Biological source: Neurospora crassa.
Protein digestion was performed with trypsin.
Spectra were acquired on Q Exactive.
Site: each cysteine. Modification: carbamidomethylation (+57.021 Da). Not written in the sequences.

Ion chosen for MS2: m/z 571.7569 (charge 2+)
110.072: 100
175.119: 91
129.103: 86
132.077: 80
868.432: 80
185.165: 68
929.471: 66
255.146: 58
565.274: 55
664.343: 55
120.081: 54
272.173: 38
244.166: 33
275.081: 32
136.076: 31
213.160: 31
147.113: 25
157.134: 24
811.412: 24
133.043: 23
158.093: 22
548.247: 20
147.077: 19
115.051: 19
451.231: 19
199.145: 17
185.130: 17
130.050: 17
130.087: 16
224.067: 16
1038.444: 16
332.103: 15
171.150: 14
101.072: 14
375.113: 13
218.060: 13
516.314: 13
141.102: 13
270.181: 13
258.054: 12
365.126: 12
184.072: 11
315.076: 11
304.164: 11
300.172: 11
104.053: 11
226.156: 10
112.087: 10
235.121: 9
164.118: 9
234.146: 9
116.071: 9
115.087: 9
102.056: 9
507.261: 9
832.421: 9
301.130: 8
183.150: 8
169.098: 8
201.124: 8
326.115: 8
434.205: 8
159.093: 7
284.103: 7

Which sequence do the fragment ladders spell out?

With a charge of 2+, the precursor at m/z 571.7569 amounts to 1141.499 Da as a neutral molecule.

For the y series, read from the C-terminus and start from water plus a proton (19.018):
y1 175.119: +156.101 = R
y2 304.164: +129.045 = E
y3 451.231: +147.067 = F
y4 565.274: +114.043 = N
y5 664.343: +99.069 = V
y6 811.412: +147.069 = F
y7 868.432: +57.020 = G
Last y ion to MH+: 274.07 = a gap that may be C(+57.02) + N (this step gives no order)

b ions in order from the N-terminus, measured from a proton (1.007):
b2 275.081: +274.074 = a gap that may be C(+57.02) + N (this step gives no order)
b3 332.103: +57.022 = G

From these steps alone: <274.074>GFVNFER.

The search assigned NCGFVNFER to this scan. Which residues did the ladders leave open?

274.074: NC(cam), 274.074 by calculation
The whole peptide comes to 1141.497 Da, against 1141.499 measured.

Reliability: firm, 99%
Matched peaks: 102.06 -> Imm-E | 112.09 -> Imm-R-NH3 | 120.08 -> Imm-F | 133.04 -> Imm-C(cam) | 158.09 -> y1-NH3 | 175.12 -> y1 | 258.05 -> b2-NH3 | 275.08 -> b2 | 304.16 -> y2 | 315.08 -> b3-NH3 | 332.10 -> b3 | 365.13 -> internal CGF | 434.21 -> y3-NH3 | 451.23 -> y3 | 548.25 -> y4-NH3 | 565.27 -> y4 | 664.34 -> y5 | 811.41 -> y6 | 868.43 -> y7